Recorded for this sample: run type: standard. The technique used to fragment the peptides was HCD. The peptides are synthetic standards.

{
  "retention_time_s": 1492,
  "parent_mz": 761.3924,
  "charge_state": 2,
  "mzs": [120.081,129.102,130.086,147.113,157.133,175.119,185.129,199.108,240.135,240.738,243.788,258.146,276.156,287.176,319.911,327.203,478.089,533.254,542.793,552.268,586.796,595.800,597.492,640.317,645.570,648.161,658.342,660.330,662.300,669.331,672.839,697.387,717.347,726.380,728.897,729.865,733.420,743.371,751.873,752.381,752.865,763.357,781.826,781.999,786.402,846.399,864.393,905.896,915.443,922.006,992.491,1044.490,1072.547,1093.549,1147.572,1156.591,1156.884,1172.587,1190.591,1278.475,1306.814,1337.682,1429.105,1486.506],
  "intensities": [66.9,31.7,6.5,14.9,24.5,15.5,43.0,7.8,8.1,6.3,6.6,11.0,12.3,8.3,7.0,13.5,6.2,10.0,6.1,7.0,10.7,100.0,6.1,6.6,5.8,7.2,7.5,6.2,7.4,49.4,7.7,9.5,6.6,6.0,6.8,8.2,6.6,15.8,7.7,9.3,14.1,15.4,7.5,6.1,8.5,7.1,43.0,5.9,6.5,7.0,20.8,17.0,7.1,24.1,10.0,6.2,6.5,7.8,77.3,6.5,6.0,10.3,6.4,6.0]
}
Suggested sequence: ALFPTKTTEQEEK - 99%
PTMs: none
Mass error: -1.3 ppm
Intensity explained: 64%
Order not fixed by the main ion series: A1-L2, Q10-E11
Interpreted peaks:
  595.80 y(10)++
  1190.59 y(10)+
  120.08 imm. F
  669.33 y(11)++
  185.13 b(2)+
  864.39 y(7)+
  129.10 y(1)-H2O+
  157.13 a(2)+
  1093.55 y(9)+
  992.49 y(8)+
  147.11 y(1)+
  327.20 int(PTK)
  276.16 y(2)+
  258.15 y(2)-H2O+
  586.80 y(10)-H2O++
  533.25 y(4)+
  199.11 int(PT)
  1172.59 y(10)-H2O+
  658.34 int(PTKTTE)
  662.30 y(5)+
  130.09 y(1)-NH3+
  660.33 y(11)-H2O++